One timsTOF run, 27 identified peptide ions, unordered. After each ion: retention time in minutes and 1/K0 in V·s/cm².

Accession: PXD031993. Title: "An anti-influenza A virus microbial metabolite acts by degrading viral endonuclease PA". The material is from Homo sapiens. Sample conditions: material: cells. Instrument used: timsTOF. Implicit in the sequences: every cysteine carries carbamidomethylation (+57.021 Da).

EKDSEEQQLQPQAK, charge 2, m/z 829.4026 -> 1/K0 1.033, RT 9.2 min
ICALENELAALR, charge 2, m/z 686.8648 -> 1/K0 0.975, RT 63.4 min
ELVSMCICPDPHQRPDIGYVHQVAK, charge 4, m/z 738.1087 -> 1/K0 0.950, RT 48.0 min
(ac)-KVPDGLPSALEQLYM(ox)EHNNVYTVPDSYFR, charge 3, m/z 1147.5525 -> 1/K0 1.103, RT 66.0 min
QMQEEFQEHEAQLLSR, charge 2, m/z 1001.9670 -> 1/K0 1.176, RT 43.1 min
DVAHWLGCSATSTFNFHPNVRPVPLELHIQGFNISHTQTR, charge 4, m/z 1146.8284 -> 1/K0 1.106, RT 77.3 min
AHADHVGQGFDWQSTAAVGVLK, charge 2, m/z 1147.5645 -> 1/K0 1.296, RT 52.4 min
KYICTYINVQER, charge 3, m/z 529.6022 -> 1/K0 0.811, RT 33.9 min
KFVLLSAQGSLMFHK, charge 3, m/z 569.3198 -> 1/K0 0.880, RT 56.4 min
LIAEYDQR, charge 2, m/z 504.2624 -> 1/K0 0.858, RT 20.4 min
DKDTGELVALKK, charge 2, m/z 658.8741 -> 1/K0 0.967, RT 18.9 min
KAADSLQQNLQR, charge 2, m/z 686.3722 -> 1/K0 0.973, RT 14.0 min
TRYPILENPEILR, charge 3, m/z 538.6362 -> 1/K0 0.872, RT 53.3 min
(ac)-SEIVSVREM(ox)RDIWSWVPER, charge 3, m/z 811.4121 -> 1/K0 0.977, RT 77.9 min
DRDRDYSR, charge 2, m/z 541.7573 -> 1/K0 0.847, RT 6.0 min
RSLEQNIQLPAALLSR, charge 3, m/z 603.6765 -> 1/K0 0.842, RT 63.5 min
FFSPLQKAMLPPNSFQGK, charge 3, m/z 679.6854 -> 1/K0 0.868, RT 62.1 min
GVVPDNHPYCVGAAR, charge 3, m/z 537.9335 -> 1/K0 0.877, RT 24.7 min
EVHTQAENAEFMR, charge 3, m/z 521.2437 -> 1/K0 0.822, RT 21.0 min
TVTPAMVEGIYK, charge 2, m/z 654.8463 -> 1/K0 0.942, RT 50.1 min
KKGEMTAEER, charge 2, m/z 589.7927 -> 1/K0 0.897, RT 6.3 min
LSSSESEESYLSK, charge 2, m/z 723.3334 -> 1/K0 0.992, RT 22.9 min
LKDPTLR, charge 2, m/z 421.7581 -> 1/K0 0.797, RT 11.1 min
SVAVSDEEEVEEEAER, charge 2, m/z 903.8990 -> 1/K0 1.079, RT 33.0 min
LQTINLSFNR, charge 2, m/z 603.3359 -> 1/K0 0.920, RT 52.2 min
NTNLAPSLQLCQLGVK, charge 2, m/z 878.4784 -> 1/K0 1.114, RT 62.8 min
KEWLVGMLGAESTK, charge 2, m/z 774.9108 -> 1/K0 1.062, RT 56.2 min